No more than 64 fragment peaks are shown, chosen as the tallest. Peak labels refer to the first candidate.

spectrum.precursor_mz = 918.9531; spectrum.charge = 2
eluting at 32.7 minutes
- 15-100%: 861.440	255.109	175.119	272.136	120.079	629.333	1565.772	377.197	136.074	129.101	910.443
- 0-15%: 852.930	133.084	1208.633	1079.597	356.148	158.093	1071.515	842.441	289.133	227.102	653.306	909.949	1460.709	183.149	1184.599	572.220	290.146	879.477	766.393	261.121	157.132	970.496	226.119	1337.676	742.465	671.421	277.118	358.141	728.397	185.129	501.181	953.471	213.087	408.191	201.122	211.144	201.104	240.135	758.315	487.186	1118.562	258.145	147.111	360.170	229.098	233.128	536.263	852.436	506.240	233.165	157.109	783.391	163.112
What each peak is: 120.079 immonium F, 157.109 y1-H2O, 158.093 y1-NH3, 175.119 y1, 201.122 int SL, 229.098 int PM, 255.109 b2-NH3, 272.136 b2, 277.118 int FE, 289.133 y2-NH3, 358.141 int PME, 360.170 y3-NH3, 377.197 y3, 487.186 int PMEE, 506.240 y4, 536.263 b9^2, 653.306 y5, 758.315 b6, 766.393 y6, 783.391 y13^2, 852.436 y14-H2O^2, 852.930 y14-NH3^2, 861.440 y14^2, 879.477 y7, 909.949 p-H2O^2, 910.443 p-NH3^2, 1071.515 b9, 1079.597 y9, 1184.599 b10, 1208.633 y10, 1337.676 y11, 1460.709 b12, 1565.772 y13
First choice: DRPMEESLLLFEAMR
Match probability: 0.99
Modifications: none
Formula: C79H129N21O25S2
Precursor error: +0.4 ppm
Organism: Homo sapiens
Precursor neutral mass: 1835.892 Da
Order not shown by the fragments: P3-M4, S7-L8, A13-M14

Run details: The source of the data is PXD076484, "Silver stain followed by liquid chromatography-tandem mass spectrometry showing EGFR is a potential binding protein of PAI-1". Organism: Homo sapiens. The sample: strain: Panc-1; material: pancreatic ductal adenocarcinoma cells; treatment: pull-down with bait Flag-PAI-1; extract: anti-Flag immunoprecipitate. The proteins underwent trypsin digestion. These are HCD spectra acquired on Q Exactive Plus.